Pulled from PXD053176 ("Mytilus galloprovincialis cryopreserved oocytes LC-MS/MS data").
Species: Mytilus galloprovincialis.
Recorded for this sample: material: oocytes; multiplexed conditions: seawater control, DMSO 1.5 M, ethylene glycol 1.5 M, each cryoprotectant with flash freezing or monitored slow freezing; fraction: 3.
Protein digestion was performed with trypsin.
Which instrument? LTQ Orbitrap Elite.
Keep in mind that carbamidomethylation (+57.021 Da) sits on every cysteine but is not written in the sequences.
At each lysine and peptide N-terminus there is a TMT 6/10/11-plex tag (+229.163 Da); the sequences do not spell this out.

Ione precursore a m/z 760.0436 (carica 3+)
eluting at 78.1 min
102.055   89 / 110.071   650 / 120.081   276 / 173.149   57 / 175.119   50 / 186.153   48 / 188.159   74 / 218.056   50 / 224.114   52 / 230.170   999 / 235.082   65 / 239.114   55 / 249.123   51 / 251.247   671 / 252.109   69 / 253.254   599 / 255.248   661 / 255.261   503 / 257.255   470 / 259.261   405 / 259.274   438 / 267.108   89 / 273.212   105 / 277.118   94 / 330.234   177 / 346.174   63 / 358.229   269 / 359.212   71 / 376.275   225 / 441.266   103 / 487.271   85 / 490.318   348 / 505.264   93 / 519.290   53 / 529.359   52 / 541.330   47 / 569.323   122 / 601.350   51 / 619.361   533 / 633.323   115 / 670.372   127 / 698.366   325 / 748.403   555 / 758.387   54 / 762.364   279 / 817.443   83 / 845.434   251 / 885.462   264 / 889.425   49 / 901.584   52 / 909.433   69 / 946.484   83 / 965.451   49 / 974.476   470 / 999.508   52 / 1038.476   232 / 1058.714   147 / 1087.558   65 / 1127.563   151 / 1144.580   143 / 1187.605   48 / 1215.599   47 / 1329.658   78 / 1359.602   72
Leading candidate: QM(ox)QEFEIGANHEENK, probability 99%
Mods: oxidation on M2
Chemical formula: C91[13C]8H154N24[15N]2O33S
Calculated mass: 2277.1101 Da
Precursor error: -0.5 ppm
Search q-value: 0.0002
Protein: Vitellogenin domain-containing protein (MGAL_10B068583, A0A8B6DJL7)
Location: 1528-1542
Measured neutral mass: 2277.109 Da
Stretches of unproven order: G8-A9
Ions assigned: 376.28 y1 +K, 490.32 y2 +N, 619.36 y3 +E, 748.40 y4 +E, 885.46 y5 +H, 999.51 y6 +N, 1127.56 y8 +GA, 358.23 b1 +Q, 505.26 b2 +M(ox), 633.32 b3 +Q, 762.36 b4 +E, 909.43 b5 +F, 1038.48 b6 +E, 601.35 y3-H2O, 441.27 b2-CH4SO, 569.32 b3-CH4SO, 698.37 b4-CH4SO, 845.43 b5-CH4SO, 974.48 b6-CH4SO, 1087.56 b7-CH4SO, 1144.58 b8-CH4SO, 1329.66 b10-CH4SO, 330.23 a1, 102.06 imm(E), 110.07 imm(H), 120.08 imm(F), 230.17 whole tag